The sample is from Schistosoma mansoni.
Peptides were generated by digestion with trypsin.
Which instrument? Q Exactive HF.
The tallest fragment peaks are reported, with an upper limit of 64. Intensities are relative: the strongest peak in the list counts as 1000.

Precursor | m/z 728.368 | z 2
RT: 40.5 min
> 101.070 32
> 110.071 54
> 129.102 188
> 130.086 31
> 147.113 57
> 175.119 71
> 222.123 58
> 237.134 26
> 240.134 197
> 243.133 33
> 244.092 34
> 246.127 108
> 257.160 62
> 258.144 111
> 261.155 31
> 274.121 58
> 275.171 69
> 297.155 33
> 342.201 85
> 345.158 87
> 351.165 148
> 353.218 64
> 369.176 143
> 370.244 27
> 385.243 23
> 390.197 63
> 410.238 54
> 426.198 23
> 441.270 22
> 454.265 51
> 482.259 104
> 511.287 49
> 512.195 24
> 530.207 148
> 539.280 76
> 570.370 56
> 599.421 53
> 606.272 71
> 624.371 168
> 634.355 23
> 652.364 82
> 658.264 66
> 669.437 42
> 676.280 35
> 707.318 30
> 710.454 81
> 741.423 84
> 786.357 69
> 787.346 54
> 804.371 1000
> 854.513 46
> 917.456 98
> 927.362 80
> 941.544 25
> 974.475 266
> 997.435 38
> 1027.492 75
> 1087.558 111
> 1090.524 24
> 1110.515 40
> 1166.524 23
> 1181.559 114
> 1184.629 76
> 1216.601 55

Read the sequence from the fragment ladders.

The precursor ion (m/z 728.368, charge 2+) has a neutral mass of 1454.721 Da.

y series, C-terminal residue first, counted from water plus a proton (19.018):
y1 147.113: +128.095 = K
y2 275.171: +128.058 = Q
y3 390.197: +115.026 = D
y5 606.272: +216.075 = perhaps D + T, or E + S (order unknown)
y6 707.318: +101.046 = T
y7 804.371: +97.053 = P
y8 917.456: +113.085 = L/I
y9 974.475: +57.019 = G
y10 1087.558: +113.083 = L/I
y11 1216.601: +129.043 = E
From the last y ion to the intact peptide (MH+): 239.13 = a gap (residues unknown)

b series, reading in from the N-terminus, initial value a proton (1.007):
b? 240.134: +239.127 = a gap (residues unknown)
b? 369.176: +129.042 = E
b? 482.259: +113.083 = L/I
b? 539.280: +57.021 = G
b? 652.364: +113.084 = L/I
b? 1181.559: +529.195 = a gap (residues unknown)
Beyond the last b ion, up to the whole peptide (MH+, less water): 256.16 = perhaps K + Q (order unknown)

That gives [239.127]ELGLPT[216.075]DQK; these steps do not settle the rest. L is written for L/I.

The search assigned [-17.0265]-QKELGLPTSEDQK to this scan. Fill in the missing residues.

The gap of 239.127 is [-17.0265]-QK, calculated 239.127.
The gap of 216.075 is SE, calculated 216.075.
Its calculated mass is 1454.725 Da, and the precursor gives 1454.721.

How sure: very high
Assigned peaks: 147.113: y1; 275.171: y2; 390.197: y3; 606.272: y5; 707.318: y6; 804.371: y7; 917.456: y8; 974.475: y9; 1087.558: y10; 1216.601: y11; 240.134: b2; 369.176: b3; 482.259: b4; 539.280: b5; 652.364: b6; 1181.559: b11; 129.102: y1-H2O; 130.086: y1-NH3; 257.160: y2-H2O; 258.144: y2-NH3; 345.158: y6-H2O^2+; 786.357: y7-H2O; 787.346: y7-NH3; 222.123: b2-H2O; 351.165: b3-H2O; 634.355: b6-H2O; 454.265: a4; 511.287: a5; 624.371: a6; 243.133: internal EL; 244.092: internal DQ; 530.207: internal PTSED; 658.264: internal PTSEDQ; 101.070: imm(Q)